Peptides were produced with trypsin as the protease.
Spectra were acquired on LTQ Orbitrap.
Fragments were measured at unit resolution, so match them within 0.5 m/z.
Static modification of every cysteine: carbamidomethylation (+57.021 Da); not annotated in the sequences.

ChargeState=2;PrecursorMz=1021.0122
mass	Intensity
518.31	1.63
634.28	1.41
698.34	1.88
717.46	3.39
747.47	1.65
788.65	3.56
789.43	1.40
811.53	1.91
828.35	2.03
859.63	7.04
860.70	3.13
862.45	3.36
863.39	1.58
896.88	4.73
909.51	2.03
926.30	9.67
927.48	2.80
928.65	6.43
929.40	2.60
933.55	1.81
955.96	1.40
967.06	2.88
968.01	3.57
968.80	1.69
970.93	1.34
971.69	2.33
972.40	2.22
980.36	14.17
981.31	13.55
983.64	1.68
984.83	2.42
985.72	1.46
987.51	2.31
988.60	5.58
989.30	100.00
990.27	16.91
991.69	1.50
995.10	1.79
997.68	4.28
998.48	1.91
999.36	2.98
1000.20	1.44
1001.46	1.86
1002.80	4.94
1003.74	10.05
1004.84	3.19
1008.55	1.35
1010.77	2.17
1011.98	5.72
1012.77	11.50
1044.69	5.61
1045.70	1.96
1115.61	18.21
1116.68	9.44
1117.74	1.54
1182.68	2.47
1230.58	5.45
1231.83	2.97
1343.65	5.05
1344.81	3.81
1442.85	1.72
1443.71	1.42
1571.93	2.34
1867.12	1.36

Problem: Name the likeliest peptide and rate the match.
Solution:
#1 ANHM(ox)EVLDAGKAAAQTLER (99%)

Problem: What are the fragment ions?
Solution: 518.31: y4; 717.46: y6; 788.65: y7; 859.63: y8; 860.70: y8 isotope; 909.51: b8-NH3; 926.30: b8; 927.48: b8 isotope; 928.65: y17(2+); 980.36: b9-NH3; 987.51: y9; 997.68: b9; 998.48: b9 isotope; 1011.98: precursor-H2O(2+); 1044.69: y10; 1045.70: y10 isotope; 1115.61: y11; 1116.68: y11 isotope; 1182.68: b11; 1230.58: y12; 1343.65: y13; 1344.81: y13 isotope; 1571.93: y15

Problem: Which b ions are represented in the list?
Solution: b8, b9 and b11.

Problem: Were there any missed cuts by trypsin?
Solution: The peptide has 1, after K11.

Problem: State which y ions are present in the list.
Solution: y4, y6, y7, y8, y9, y10, y11, y12, y13, y15 and y17.

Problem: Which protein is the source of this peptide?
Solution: Purine nucleoside phosphorylase (Pnp, P23492), residues 255 to 273.